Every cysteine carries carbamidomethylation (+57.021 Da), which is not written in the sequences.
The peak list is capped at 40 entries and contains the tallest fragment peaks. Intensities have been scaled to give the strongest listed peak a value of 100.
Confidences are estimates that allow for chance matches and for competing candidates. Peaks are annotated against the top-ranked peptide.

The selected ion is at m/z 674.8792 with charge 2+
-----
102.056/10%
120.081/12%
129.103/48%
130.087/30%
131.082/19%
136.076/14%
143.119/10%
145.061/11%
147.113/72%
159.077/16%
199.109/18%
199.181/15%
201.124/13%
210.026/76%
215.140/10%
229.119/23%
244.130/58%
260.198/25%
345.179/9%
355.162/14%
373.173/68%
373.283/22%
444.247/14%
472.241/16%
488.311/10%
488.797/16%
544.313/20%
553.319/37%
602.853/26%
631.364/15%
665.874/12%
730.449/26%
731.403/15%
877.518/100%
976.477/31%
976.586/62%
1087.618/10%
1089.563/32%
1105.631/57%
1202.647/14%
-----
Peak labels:
147.113: y1
260.198: y2
373.283: y3
488.311: y4
730.449: y6
877.518: y7
976.586: y8
488.797: y8^2+
1105.631: y9
553.319: y9^2+
602.853: y10^2+
631.364: y11^2+
145.061: b2
244.130: b3
373.173: b4
472.241: b5
976.477: b9
1089.563: b10
1202.647: b11
129.103: y1-H2O
130.087: y1-NH3
1087.618: y9-H2O
544.313: y9-H2O^2+
355.162: b4-H2O
345.179: a4
444.247: a5
665.874: precursor-H2O^2+
201.124: internal-VE-CO
229.119: internal-VE
102.056: E immonium
120.081: F immonium
Best match: SGVEVFNKDLLK (high)
PTMs: none; Chemical formula: C61H101N15O19; Error: +3.0 ppm; Explained intensity: 83%; Order not shown by the fragments: N7-K8

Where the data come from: The digestion used trypsin. Precursors were fragmented using HCD; instrument: Q Exactive.